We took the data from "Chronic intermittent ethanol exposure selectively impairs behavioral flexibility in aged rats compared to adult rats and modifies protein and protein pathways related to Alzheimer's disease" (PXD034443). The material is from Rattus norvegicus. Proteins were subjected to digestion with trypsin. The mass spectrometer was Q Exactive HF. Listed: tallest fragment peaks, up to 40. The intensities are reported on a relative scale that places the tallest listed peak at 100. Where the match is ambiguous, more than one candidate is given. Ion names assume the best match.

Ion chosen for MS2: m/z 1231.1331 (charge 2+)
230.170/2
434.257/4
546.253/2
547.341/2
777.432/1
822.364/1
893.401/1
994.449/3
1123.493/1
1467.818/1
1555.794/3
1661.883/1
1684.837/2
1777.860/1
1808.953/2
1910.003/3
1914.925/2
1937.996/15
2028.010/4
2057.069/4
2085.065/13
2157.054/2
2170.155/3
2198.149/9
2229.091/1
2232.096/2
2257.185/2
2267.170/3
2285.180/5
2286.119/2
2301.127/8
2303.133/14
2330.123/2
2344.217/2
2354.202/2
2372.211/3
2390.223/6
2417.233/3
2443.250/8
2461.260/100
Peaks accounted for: 822.364 = y(7)+, 893.401 = y(8)+ +A, 994.449 = y(9)+ +T, 1123.493 = y(10)+ +E, 1555.794 = y(11)+ +K(tmtpro), 1684.837 = y(12)+ +E, 1914.925 = y(14)+ +TE, 2028.010 = y(15)+ +L, 434.257 = b(1)+ +(tmtpro)-E, 547.341 = b(2)+ +L, 777.432 = b(4)+ +TE, 1467.818 = b(7)+ +EK(tmtpro)E, 1937.996 = b(11)+, 2085.065 = b(12)+ +F, 2198.149 = b(13)+ +L, 2285.180 = b(14)+ +S, 2372.211 = b(15)+ +S, 2267.170 = b(14)-H2O+, 2354.202 = b(15)-H2O+, 1910.003 = a(11)+, 2057.069 = a(12)+, 2170.155 = a(13)+, 2257.185 = a(14)+, 2344.217 = a(15)+, 2461.260 = precursor+
Candidates, best first:
1. (tmtpro)-ELTEEK(tmtpro)ETAFEFLSSA with a sodium ion in place of a proton (+21.982 Da) (unlocalised) (very likely)
Protein match: Malate dehydrogenase, cytoplasmic (Mdh1, O88989)
Taxon: Rattus norvegicus
Measured neutral mass: 2460.252 Da